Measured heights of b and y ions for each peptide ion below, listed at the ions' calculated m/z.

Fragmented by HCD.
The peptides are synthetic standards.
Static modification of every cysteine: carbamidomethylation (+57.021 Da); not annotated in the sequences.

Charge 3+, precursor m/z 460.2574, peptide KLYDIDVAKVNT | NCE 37
120.066 / 20 = y1
234.108 / 8 = y2
242.186 / 13 = b2
333.177 / 8 = y3
405.250 / 24 = b3
461.272 / 19 = y4
520.277 / 100 = b4
532.309 / 55 = y5
631.377 / 11 = y6
633.361 / 25 = b5
748.388 / 45 = b6
847.456 / 6 = b7
918.493 / 5 = b8

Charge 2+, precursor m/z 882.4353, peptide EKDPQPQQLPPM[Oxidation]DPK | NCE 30
147.113 / 7 = y1
244.166 / 100 = y2
258.145 / 5 = b2
359.193 / 1 = y3
373.172 / 25 = b3
470.225 / 2 = b4
476.230 / 2 = b8^2+
506.228 / 1 = y4
583.797 / 15 = y10^2+
598.283 / 22 = b5
603.281 / 11 = y5
696.353 / 19 = y12^2+
700.333 / 92 = y6
753.867 / 4 = y13^2+
813.417 / 13 = y7
823.394 / 2 = b7
941.476 / 4 = y8
951.453 / 6 = b8
1064.537 / 31 = b9
1069.535 / 2 = y9
1161.590 / 1 = b10
1166.587 / 47 = y10
1294.646 / 1 = y11
1391.699 / 9 = y12
1506.726 / 1 = y13
1520.705 / 23 = b13

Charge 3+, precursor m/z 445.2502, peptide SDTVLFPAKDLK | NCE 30
147.113 / 27 = y1
203.066 / 38 = b2
260.197 / 57 = y2
304.114 / 10 = b3
336.208 / 29 = y6^2+
375.224 / 4 = y3
409.742 / 13 = y7^2+
466.284 / 5 = y8^2+
503.319 / 9 = y4
515.818 / 3 = y9^2+
566.342 / 3 = y10^2+
574.356 / 11 = y5
671.409 / 100 = y6
818.477 / 29 = y7
931.561 / 27 = y8

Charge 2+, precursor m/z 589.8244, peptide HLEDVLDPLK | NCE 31
147.113 / 28 = y1
251.150 / 53 = b2
260.197 / 7 = y2
357.250 / 100 = y3
380.193 / 6 = b3
411.703 / 2 = b7^2+
460.230 / 5 = b8^2+
472.277 / 6 = y4
495.220 / 11 = b4
585.361 / 4 = y5
594.288 / 21 = b5
684.429 / 8 = y6
707.372 / 11 = b6
799.456 / 8 = y7
822.399 / 91 = b7
919.452 / 2 = b8
928.499 / 49 = y8
1032.536 / 10 = b9
1041.583 / 29 = y9

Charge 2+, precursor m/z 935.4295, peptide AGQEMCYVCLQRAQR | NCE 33
175.119 / 79 = y1
257.124 / 34 = b3
374.215 / 41 = y3
386.167 / 49 = b4
742.850 / 100 = y11^2+
807.371 / 16 = y12^2+
899.911 / 22 = y14^2+
1695.740 / 32 = b14